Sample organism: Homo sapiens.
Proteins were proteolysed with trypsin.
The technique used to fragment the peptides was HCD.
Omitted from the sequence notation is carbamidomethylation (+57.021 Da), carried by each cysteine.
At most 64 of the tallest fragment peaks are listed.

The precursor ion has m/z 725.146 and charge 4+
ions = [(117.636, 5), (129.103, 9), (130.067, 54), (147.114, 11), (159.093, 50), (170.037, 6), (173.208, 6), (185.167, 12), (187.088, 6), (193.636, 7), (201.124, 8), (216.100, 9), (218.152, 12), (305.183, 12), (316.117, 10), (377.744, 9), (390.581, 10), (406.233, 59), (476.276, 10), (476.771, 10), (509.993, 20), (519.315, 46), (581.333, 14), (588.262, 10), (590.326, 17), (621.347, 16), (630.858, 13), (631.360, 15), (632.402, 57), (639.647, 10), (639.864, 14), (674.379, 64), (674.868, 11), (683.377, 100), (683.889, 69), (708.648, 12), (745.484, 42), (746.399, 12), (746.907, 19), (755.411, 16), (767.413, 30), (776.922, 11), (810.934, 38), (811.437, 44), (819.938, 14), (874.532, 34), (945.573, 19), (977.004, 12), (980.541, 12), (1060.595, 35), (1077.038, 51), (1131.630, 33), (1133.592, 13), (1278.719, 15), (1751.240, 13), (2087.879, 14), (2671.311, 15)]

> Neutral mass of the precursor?
That works out to 2896.555 Da: (m/z − 1.00728) × 4.

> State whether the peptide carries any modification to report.
No, there is none to report.

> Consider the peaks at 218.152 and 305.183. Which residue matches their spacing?
gap=87.031; residue=serine (S); residue mass=87.032

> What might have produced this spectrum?
VLESHSRGILSVSWSQADAELLLTSAK [almost certain, 99%]

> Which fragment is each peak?
y(1)+: 147.114
y(2)+: 218.152
y(3)+: 305.183
y(4)+: 406.233
y(5)+: 519.315
y(6)+: 632.402
y(7)+: 745.484
y(8)+: 874.532
y(9)+: 945.573
y(10)+: 1060.595
y(11)+: 1131.630
b(11)++: 590.326
b(12)+: 1278.719
b(12)++: 639.864
b(13)++: 683.377
b(15)++: 819.938
b(18)++: 977.004
b(20)++: 1077.038
b(21)++: 1133.592
y(1)-H2O+: 129.103
y(2)-NH3+: 201.124
y(12)-H2O++: 621.347
b(11)-H2O++: 581.333
b(12)-H2O++: 630.858
b(12)-NH3++: 631.360
b(13)-H2O++: 674.379
b(13)-NH3++: 674.868
b(14)-H2O++: 767.413
b(15)-H2O++: 810.934
b(15)-NH3++: 811.437
a(2)+: 185.167
internal SQ: 216.100
internal DAE: 316.117
W immonium: 159.093

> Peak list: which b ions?
b11, b12, b13, b15, b18, b20 and b21.

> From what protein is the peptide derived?
Protein transport protein Sec31B (SEC31B, Q9NQW1), residues 255 to 281.

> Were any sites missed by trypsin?
1 altogether: after R7.

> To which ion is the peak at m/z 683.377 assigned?
Identity of m/z 683.377: b(13)++ - the first 13 residues (VLESHSRGILSVS), charge 2+.